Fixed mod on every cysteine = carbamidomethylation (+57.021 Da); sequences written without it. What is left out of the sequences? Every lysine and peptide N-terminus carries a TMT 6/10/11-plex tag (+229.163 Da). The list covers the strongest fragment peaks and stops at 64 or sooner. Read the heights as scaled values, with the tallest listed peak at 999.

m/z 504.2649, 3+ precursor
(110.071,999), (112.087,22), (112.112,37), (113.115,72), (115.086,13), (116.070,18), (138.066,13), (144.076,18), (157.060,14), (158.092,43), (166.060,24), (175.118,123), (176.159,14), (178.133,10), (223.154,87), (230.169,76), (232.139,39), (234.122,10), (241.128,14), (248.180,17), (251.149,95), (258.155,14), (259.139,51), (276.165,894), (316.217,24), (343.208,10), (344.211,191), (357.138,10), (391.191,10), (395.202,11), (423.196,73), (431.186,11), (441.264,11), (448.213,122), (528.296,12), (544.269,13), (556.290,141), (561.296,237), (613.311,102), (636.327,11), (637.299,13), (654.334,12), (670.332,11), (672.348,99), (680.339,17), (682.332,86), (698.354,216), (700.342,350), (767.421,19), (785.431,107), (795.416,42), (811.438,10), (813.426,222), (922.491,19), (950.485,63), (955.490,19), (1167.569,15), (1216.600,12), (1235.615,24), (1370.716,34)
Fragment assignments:
* 175.118 = y1
* 276.165 = y2
* 391.191 = y3
* 448.213 = y4
* 561.296 = y5
* 698.354 = y6
* 811.438 = y7
* 955.490 = y9
* 1167.569 = y11
* 344.211 = b1
* 441.264 = b2
* 556.290 = b3
* 613.311 = b4
* 700.342 = b5
* 813.426 = b6
* 950.485 = b7
* 1235.615 = b10
* 158.092 = y1-17
* 258.155 = y2-18
* 259.139 = y2-17
* 431.186 = y4-17
* 544.269 = y5-17
* 680.339 = y6-18
* 682.332 = b5-18
* 795.416 = b6-18
* 316.217 = a1
* 528.296 = a3
* 672.348 = a5
* 785.431 = a6
* 922.491 = a7
* 223.154 = IH-28 internal
* 251.149 = IH internal
* 357.138 = PDGS internal
* 395.202 = GSIH internal
* 423.196 = HLGD internal
* 110.071 = imm(H)
* 112.087 = imm(R-17)
* 230.169 = cleaved tag
ID: NPDGSIHLGDTR (99%)
Molecular formula: C60[13C]4H104N19[15N]O22; Theoretical neutral mass: 1509.7739 Da; Error: -0.7 ppm; From protein: Uncharacterized protein (NEMVEDRAFT_v1g246658, A7SPV2); Protein positions: 247-258; Order not fixed by the main ion series: none

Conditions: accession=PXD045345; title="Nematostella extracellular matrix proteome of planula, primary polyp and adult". The sample comes from Nematostella vectensis. Recorded for this sample: material: decellularized mesoglea (extracellular matrix). Digestion: trypsin. Data were collected on Q Exactive.